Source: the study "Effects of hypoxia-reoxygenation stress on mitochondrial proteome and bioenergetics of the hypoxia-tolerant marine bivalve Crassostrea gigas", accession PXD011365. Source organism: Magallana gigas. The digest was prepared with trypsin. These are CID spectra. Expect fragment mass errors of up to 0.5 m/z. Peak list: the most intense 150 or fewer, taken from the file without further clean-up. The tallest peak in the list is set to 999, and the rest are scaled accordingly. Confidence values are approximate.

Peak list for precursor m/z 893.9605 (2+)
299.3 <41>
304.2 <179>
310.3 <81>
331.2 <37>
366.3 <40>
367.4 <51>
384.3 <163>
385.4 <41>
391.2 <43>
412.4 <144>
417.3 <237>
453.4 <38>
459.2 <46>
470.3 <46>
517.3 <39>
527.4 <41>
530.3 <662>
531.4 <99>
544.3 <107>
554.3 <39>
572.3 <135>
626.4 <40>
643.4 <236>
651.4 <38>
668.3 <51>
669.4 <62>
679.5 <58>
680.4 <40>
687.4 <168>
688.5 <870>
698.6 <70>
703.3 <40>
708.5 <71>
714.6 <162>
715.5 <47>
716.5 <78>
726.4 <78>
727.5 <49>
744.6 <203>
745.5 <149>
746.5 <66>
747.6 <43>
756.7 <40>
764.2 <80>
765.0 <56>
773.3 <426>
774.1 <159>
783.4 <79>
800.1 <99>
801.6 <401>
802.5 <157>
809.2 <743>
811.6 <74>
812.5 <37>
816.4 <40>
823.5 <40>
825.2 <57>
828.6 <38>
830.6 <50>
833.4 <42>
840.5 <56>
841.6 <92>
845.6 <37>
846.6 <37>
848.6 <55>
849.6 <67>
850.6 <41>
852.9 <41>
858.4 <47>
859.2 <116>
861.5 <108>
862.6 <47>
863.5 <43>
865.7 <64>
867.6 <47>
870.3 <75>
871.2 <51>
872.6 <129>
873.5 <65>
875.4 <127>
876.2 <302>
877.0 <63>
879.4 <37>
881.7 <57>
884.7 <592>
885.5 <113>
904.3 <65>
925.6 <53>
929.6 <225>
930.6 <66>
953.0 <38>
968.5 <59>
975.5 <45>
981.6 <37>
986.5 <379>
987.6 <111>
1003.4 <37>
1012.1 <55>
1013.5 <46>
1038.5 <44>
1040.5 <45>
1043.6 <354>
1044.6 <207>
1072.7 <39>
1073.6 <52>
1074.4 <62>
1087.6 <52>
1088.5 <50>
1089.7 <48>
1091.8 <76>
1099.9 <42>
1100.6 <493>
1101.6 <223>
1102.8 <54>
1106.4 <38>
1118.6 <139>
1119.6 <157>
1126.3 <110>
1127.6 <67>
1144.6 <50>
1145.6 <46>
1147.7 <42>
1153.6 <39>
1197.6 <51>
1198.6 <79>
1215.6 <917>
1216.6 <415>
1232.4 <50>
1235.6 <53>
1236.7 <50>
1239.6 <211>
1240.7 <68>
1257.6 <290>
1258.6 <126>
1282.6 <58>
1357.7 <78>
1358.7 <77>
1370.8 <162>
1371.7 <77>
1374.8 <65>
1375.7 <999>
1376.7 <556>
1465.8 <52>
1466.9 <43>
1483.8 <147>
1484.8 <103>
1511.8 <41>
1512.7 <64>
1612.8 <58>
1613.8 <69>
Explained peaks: 304.2 is y2 +ER; 417.3 is y3 +I; 530.3 is y4 +L; 643.4 is y5 +I; 714.6 is y6 +A; 801.6 is y7 +S; 872.6 is y8 +A; 929.6 is y9 +G; 986.5 is y10 +G; 1043.6 is y11 +G; 1100.6 is y12 +G; 1215.6 is y13 +N[Deamidated]; 1375.7 is y14 +C[Carbamidomethyl]; 688.5 is y14(2+); 773.3 is y16(2+) +GI; 809.2 is y17(2+) +A; 299.3 is b4; 412.4 is b5 +I; 572.3 is b6 +C[Carbamidomethyl]; 687.4 is b7 +N[Deamidated]; 858.4 is b10 +GGG; 1073.6 is b13 +GAS; 1144.6 is b14 +A; 1257.6 is b15 +I; 1370.8 is b16 +L; 1483.8 is b17 +I; 1612.8 is b18 +E; 626.4 is y5-NH3; 1197.6 is y13-H2O; 1198.6 is y13-NH3; 1357.7 is y14-H2O; 800.1 is y17-H2O(2+); 554.3 is b6-H2O; 669.4 is b7-H2O; 726.4 is b8-H2O; 1127.6 is b14-NH3; 1239.6 is b15-H2O; 1465.8 is b17-H2O; 384.3 is a5; 544.3 is a6; 884.7 is parent-H2O(2+); 531.4 is y4 M+1; 715.5 is y6 M+1; 802.5 is y7 M+1; 873.5 is y8 M+1; 930.6 is y9 M+1; 987.6 is y10 M+1; 1044.6 is y11 M+1; 1101.6 is y12 M+1; 1216.6 is y13 M+1; 1240.7 is b15-H2O M+1; 1258.6 is b15 M+1; 1371.7 is b16 M+1; 1376.7 is y14 M+1; 1466.9 is b17-H2O M+1; 1484.8 is b17 M+1; 1613.8 is b18 M+1
Proposed sequence: GLAGIC[Carbamidomethyl]N[Deamidated]GGGGASAILIER, secure
Modifications: carbamidomethylation on C6 and deamidation on N7 | Molecular formula: C74H127N23O26S | Error: +1.2 ppm | Intensity explained: 69% | Measured neutral mass: 1785.906 Da